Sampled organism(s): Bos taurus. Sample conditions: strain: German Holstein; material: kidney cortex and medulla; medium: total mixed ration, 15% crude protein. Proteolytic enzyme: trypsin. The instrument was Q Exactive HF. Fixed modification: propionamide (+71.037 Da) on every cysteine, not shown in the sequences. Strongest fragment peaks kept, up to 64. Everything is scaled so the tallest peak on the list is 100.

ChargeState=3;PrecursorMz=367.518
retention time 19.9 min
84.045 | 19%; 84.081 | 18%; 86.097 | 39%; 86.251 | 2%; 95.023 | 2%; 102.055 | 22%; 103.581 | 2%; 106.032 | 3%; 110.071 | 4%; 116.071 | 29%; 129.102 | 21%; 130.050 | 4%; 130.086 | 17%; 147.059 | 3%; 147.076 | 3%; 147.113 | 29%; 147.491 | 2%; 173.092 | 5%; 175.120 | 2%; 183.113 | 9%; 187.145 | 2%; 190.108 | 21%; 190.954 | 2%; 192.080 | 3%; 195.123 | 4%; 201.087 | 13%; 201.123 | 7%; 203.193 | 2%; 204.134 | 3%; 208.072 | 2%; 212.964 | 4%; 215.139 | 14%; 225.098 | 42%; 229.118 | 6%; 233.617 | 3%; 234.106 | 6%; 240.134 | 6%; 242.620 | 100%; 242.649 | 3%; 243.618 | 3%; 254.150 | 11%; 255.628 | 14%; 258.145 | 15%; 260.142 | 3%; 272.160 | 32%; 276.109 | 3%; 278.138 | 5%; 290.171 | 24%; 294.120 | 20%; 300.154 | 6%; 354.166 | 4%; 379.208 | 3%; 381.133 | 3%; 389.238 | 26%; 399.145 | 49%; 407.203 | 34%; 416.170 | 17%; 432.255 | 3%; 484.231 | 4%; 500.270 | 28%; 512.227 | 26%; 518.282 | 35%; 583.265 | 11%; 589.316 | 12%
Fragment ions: b_3 399.145 | b_2 225.098 | imm. L/I 86.097 | y_4 518.282 | y_2-H2O 272.160 | y_1 147.113 | y_4-H2O 500.270 | y_3 389.238 | b_4 512.227 | y_2 290.171 | imm. E 102.055 | y_1-H2O 129.102 | imm. E-H2O 84.045 | imm. K-NH3 84.081 | y_1-NH3 130.086 | AE internal 201.087 | y_5 589.316 | b_5 583.265 | EV-CO internal 201.123 | EV internal 229.118 | AEV internal 300.154 | AE-CO internal 173.092 | y_3++ 195.123 | a_4 484.231 | imm. H 110.071 | b_3-H2O 381.133
Assignment: SHCIAEVE[+14.0157]K, 90%
PTMs: methylation on E8 | Formula: C46H77N13O16S | Calculated monoisotopic mass: 1099.5332 Da | Explained intensity: 58% | Backbone bonds with an ion: 7 of 8 | From protein: Albumin (ALB, P02769) | Residues: 310-318 | Protein's organism: Bos taurus | Measured neutral mass: 1099.532 Da